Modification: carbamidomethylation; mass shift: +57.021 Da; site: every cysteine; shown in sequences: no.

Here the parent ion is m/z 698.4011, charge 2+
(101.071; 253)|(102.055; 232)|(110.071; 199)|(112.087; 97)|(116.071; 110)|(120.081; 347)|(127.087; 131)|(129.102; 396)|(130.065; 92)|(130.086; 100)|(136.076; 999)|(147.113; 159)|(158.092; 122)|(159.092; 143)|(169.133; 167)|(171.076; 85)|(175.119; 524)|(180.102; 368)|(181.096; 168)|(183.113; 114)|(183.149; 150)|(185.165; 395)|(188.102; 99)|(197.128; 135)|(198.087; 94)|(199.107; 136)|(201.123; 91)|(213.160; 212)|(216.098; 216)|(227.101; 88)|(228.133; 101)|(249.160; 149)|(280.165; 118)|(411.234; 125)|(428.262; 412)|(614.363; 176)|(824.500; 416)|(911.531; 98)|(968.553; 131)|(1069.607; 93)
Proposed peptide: VLNTGSPISVPVGR [very strong, 99%]
Mass error: -0.4 ppm
Explained intensity: 32%
Bond coverage: 7 of 13
Residues the ladder does not order: V1-L2, T4-G5, P7-I8, S9-V10, P11-G13
Fragment annotation:
175.119,y1+
428.262,y4+
614.363,y6+
824.500,y8+
911.531,y9+
1069.607,y11+
213.160,b2+
158.092,y1-NH3+
411.234,y4-NH3+
185.165,a2+
112.087,imm(R-NH3)

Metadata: Enzyme used for proteolysis: trypsin. Fragmentation by HCD.